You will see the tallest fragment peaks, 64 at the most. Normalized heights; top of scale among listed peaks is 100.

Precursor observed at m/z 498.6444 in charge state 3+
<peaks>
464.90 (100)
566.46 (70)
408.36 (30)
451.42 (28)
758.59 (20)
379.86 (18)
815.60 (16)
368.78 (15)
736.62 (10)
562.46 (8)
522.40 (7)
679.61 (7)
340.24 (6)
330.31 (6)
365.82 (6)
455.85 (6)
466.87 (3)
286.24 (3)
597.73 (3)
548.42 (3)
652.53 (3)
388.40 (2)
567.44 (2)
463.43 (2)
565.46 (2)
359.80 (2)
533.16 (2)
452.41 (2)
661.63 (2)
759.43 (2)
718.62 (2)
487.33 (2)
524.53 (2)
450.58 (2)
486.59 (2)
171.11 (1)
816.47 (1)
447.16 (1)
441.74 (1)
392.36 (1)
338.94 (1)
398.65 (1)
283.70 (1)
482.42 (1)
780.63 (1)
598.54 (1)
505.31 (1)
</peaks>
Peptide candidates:
1. (tmtpro)-SLGPVGLDK(tmtpro) [confident]
Modified residues: a TMTpro tag on the N-terminus and a TMTpro tag on K9; Formula: C55[13C]14H118N12[15N]4O19; Theoretical neutral mass: 1492.9110 Da; Intensity explained: 89%; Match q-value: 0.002; Source protein: T-complex protein 1 subunit alpha (TCP1, P17987); Species: Homo sapiens; Neutral mass: 1492.911 Da; Peptide ends: one end was not made by the enzyme; Stretches of unproven order: S1-G3
Ion assignments:
- b(4)²⁺, 330.31
- y(3)²⁺, 340.24
- y(4)-H2O²⁺, 359.80
- y(4)²⁺, 368.78
- b(5)²⁺, 379.86
- b(6)²⁺, 408.36
- y(1), 451.42
- y(1) isotope, 452.41
- b(7)-H2O²⁺, 455.85
- b(7)²⁺, 464.90
- y(6)²⁺, 466.87
- b(8)²⁺, 522.40
- y(2)-H2O, 548.42
- b(3), 562.46
- y(2), 566.46
- y(2) isotope, 567.44
- y(3), 679.61
- y(4), 736.62
- b(5), 758.59
- b(5) isotope, 759.43
- b(6), 815.60
- b(6) isotope, 816.47

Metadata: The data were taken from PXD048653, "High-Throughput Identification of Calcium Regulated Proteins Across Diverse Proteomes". Sample: Homo sapiens. Sample conditions: strain: HEK293T; material: cell lysate, soluble fraction after heating; treatment: thermal gradient 42-62 °C (PISA). The sample was digested using trypsin. Fragment spectra were generated by CID and measured on Orbitrap Eclipse. The fragment scans are low resolution (about ±0.5 m/z).